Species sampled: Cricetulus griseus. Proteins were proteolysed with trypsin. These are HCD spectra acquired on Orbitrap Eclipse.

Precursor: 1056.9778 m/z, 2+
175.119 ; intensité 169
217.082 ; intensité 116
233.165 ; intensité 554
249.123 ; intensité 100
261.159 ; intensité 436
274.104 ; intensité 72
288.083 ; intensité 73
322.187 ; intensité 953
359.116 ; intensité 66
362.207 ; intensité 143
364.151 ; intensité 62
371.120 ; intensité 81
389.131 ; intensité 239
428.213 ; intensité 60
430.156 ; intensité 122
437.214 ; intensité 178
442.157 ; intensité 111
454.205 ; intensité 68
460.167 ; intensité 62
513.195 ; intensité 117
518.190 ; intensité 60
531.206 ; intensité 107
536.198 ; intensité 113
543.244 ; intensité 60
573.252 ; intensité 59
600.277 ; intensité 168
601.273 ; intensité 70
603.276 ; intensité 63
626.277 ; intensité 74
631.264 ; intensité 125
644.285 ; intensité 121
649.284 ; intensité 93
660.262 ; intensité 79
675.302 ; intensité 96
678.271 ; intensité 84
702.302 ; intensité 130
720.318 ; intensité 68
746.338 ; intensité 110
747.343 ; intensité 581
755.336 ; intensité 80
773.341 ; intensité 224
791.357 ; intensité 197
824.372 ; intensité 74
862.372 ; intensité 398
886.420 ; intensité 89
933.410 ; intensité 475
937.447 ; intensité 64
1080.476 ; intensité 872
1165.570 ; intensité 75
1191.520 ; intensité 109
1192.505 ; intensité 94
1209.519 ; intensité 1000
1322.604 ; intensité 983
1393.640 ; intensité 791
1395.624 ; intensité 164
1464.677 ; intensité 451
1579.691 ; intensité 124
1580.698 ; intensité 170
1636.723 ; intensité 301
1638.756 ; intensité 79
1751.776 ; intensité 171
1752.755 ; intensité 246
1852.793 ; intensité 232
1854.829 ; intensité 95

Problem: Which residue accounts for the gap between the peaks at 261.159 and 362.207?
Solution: Difference 101.048, in line with threonine (T) (residue mass 101.048).

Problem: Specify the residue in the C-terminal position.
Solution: Arginine (R)

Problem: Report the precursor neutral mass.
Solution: M = (m/z − 1.00728) × 2 = 2111.941 Da.

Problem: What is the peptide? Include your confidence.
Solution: LFTDGDAALEFADFYDFR
Certainty: almost certain

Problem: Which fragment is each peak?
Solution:
  175.119 y1
  217.082 int. TD
  233.165 a2
  249.123 int. FT
  261.159 b2
  274.104 int. TDG
  288.083 int. DGD
  322.187 y2
  362.207 b3
  364.151 int. FTD
  389.131 int. TDGD
  437.214 y3
  600.277 y4
  649.284 b6
  702.302 b7-H2O
  720.318 b7
  747.343 y5
  773.341 b8-H2O
  791.357 b8
  862.372 y6
  933.410 y7
  1080.476 y8
  1191.520 y9-H2O
  1209.519 y9
  1322.604 y10
  1393.640 y11
  1464.677 y12
  1579.691 y13
  1580.698 y13 M+1
  1636.723 y14
  1852.793 y16

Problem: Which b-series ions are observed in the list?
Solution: b2, b3, b6, b7 and b8.

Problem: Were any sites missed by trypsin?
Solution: No.